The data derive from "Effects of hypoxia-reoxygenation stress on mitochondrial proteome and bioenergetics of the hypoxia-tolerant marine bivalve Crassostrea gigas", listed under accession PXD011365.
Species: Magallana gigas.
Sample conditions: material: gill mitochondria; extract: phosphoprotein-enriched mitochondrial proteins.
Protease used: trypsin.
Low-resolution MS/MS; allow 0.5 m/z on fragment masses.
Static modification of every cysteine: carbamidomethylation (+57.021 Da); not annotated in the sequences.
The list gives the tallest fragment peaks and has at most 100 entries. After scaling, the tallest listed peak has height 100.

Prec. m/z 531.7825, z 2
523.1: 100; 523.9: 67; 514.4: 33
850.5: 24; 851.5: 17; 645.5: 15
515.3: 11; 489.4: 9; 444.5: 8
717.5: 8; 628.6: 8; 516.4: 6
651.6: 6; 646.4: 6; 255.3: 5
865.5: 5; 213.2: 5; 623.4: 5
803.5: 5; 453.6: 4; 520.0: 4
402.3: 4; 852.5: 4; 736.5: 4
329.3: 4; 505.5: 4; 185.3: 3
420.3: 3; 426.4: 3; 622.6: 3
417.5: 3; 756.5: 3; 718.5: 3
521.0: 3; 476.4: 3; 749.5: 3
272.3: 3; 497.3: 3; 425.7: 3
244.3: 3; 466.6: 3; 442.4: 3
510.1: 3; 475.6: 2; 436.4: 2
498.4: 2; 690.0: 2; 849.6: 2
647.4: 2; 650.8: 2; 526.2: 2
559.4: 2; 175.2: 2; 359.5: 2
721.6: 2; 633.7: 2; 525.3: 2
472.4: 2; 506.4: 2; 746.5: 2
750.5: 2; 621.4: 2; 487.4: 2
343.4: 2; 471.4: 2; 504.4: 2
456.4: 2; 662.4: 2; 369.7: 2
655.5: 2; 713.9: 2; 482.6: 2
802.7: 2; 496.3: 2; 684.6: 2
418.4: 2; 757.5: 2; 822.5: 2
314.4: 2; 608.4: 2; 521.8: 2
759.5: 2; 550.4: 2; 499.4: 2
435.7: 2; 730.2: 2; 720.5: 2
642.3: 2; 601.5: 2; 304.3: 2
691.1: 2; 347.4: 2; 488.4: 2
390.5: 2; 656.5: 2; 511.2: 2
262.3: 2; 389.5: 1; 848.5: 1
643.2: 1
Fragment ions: precursor-H2O++ = 523.1 | y8 = 850.5 | y6-NH3 = 645.5 | y6-NH3 13C = 646.4 | b2 = 213.2 | a2 = 185.3 | y7 = 749.5 | b5-H2O = 497.3
Putative peptide: VLTSNWTGGK
Confidence: good, 95%
Competing matches: none in contention
Molecular formula: C47H75N13O15
Bond coverage: 2 of 9
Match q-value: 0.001
Precursor neutral mass: 1061.550 Da
Order taken from the database: V1-L2, S4-K10